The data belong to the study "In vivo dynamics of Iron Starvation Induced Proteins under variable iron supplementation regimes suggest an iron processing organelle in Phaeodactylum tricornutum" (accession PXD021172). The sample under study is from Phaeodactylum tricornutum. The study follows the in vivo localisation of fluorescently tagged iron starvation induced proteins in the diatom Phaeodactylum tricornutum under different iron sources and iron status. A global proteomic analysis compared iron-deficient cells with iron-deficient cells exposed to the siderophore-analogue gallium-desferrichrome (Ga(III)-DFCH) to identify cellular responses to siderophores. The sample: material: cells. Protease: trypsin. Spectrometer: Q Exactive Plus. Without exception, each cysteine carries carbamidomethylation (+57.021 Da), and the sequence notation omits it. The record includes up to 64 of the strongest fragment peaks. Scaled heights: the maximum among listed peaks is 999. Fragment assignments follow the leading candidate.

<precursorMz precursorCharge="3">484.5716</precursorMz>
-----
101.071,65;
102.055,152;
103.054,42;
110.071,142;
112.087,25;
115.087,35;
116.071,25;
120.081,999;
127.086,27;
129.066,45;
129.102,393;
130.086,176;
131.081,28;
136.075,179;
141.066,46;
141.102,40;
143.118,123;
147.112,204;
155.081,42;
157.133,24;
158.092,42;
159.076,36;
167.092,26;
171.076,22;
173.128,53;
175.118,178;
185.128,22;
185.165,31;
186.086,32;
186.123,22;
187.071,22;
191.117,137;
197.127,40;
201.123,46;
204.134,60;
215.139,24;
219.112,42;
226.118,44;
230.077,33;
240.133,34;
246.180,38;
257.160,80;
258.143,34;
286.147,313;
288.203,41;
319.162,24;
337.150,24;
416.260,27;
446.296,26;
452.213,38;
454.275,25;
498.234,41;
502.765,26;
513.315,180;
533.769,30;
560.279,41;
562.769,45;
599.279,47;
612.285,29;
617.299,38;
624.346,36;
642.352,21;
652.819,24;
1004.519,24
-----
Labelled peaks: 147.112 (y1 +K), 246.180 (y2 +V), 446.296 (y4 +SL), 1004.519 (y9), 502.765 (y9++), 560.279 (y10++ +N(deam)), 617.299 (y11++ +N), 652.819 (y12++ +A), 219.112 (b2 +FA), 129.102 (y1-H2O), 130.086 (y1-NH3), 215.139 (y4-NH3++), 191.117 (a2), 102.055 (Imm-E), 120.081 (Imm-F)
Assignment: FANN(deam)GEDKESLVK
Estimated probability: 98%
Formula: C62H98N16O24
Precursor mass error: -0.7 ppm
Explained intensity: 47%
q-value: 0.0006
Protein match: ABC transporter domain-containing protein (PHATRDRAFT_27838, B7G0T6)
Protein positions: 748-760
Taxon: Phaeodactylum tricornutum
Observed mass: 1450.693 Da